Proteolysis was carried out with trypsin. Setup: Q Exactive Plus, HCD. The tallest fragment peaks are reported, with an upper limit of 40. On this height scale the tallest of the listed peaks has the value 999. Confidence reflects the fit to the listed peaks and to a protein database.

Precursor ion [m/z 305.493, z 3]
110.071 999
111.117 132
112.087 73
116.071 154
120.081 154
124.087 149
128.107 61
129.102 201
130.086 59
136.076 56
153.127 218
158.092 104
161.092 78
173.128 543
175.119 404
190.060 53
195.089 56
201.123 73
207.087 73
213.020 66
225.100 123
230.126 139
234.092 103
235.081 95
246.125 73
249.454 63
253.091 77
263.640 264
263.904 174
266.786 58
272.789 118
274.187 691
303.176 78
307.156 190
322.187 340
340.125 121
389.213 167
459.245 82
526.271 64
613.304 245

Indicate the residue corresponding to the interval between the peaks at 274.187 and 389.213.
Between the peaks lies a gap of 115.026, matching aspartate (D), for which the residue mass is 115.027.

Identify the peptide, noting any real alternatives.
TSISHDVR
ID confidence: near certain
Close rivals: none close

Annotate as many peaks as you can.
110.07 -> H immonium | 274.19 -> y2+ | 173.13 -> int SI-CO | 175.12 -> y1+ | 613.30 -> y5+ | 307.16 -> y5++ | 389.21 -> y3+ | 225.10 -> int SH | 340.13 -> int SHD | 158.09 -> y1-NH3+ | 161.09 -> a2+ | 253.09 -> int HD | 201.12 -> int SI | 112.09 -> R-NH3 immonium | 207.09 -> int SH-H2O

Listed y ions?
y1, y2, y3 and y5.